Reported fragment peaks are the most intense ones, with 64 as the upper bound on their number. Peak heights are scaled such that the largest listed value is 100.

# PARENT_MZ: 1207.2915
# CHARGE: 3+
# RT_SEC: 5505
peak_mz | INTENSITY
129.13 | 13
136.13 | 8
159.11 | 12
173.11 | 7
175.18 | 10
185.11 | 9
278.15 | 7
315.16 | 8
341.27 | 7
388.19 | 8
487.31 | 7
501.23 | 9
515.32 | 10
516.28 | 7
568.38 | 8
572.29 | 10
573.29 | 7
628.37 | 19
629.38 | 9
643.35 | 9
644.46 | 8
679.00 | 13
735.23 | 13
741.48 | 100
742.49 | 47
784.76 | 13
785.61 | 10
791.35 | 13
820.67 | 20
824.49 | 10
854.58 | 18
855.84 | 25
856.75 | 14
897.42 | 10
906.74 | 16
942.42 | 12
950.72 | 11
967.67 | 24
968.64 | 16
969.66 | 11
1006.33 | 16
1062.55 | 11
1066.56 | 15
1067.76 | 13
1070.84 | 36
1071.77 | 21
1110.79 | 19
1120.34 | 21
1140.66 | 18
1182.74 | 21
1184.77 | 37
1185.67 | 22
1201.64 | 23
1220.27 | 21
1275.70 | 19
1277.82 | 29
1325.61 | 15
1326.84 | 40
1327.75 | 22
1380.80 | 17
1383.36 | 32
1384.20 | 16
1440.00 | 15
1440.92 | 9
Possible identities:
1. MVFHPEREGGSEIVAATAQEVEANVLIPQEVLR isolated at M+1 85%
2. anything else 15%
Modifications: none; Monoisotopic mass: 3617.8512 Da; Backbone bonds with an ion: 18 of 32; Source protein: Paternally-expressed gene 3 protein (Peg3, Q3URU2); Order taken from the database: M1-H4, P5-R7, E8-G10, S11-E12, I13-A15, N24-V25, Q29-L32
Annotation: y1 at 175.18, a4 at 487.31, b4 at 515.32, b18+++ at 628.37, y5 at 644.46, b12++ at 679.00, y6 at 741.48, y6 isotope at 742.49, b15++ at 820.67, y7 at 854.58, b16++ at 855.84, b7 at 897.42, b17++ at 906.74, b18++ at 942.42, y8-NH3 at 950.72, y8 at 967.67, y8 isotope at 968.64, b19++ at 1006.33, b20++ at 1070.84, b21++ at 1120.34, b10 at 1140.66, b22++ at 1184.77, b23++ at 1220.27, b25++ at 1326.84, y12 at 1380.80, b26++ at 1383.36, y27++ or b27++ at 1440.00

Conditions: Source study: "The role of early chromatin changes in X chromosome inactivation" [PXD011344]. The sample derives from Mus musculus. Sample conditions: strain: TX1072 female embryonic stem cell line or derived clone; material: embryonic stem cell nuclear extract; extract: anti-FLAG immunoprecipitation, on-bead digest. The proteins had been digested by trypsin. The instrument in this experiment was Orbitrap Fusion; ions were fragmented by HCD. Low-resolution MS/MS; allow 0.5 m/z on fragment masses.